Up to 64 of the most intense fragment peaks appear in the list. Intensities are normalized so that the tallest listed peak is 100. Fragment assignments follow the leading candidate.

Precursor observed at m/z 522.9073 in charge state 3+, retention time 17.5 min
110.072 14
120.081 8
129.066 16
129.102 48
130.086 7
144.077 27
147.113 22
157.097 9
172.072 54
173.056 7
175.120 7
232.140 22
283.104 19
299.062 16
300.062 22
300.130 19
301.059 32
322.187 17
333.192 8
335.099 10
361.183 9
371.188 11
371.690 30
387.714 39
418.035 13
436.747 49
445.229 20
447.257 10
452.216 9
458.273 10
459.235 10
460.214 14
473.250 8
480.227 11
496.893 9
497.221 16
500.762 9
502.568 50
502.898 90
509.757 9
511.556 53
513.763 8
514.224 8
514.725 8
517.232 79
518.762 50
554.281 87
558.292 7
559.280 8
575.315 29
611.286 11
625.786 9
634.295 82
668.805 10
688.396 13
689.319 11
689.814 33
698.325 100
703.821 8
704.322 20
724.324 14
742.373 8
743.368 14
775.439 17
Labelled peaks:
mz,ion
175.12,y1 +R
232.14,y2 +G
361.18,y3 +E
387.71,y6^2+ +RKE
445.23,y7^2+ +D
518.76,y8^2+ +F
554.28,y9^2+ +A
634.30,y10^2+ +C[Carbamidomethyl]
698.33,y11^2+ +Q
172.07,b1 +[Carbamyl]-Q
300.13,b2 +Q
509.76,y8-H2O^2+
625.79,y10-NH3^2+
689.32,y11-H2O^2+
689.81,y11-NH3^2+
283.10,b2-NH3
144.08,a1
517.23,parent-NH3^3+
120.08,imm(F)
Suggested sequence: [Carbamyl]-QQC[Carbamidomethyl]AFDRKEEGR - 0.99
Modified residues: carbamylation on the N-terminus and carbamidomethylation on C3
Chemical formula: C62H99N23O23S
Calculated monoisotopic mass: 1565.7005 Da
Precursor error: -0.3 ppm
Matched intensity: 46%
Cleavages seen: 9 of 11
From protein: Protein FAM76B (FAM76B, Q5HYJ3)
Taxon: Homo sapiens
Observed mass: 1565.700 Da
Residues whose order the peaks leave open: R7-E9

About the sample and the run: The biological source of the sample is Homo sapiens. Sample details: strain: U2OS; treatment: hydroxyurea; time: 24 h; extract: His10-SUMO-2 conjugate purification (denaturing). Digested with trypsin. Precursors were fragmented using HCD.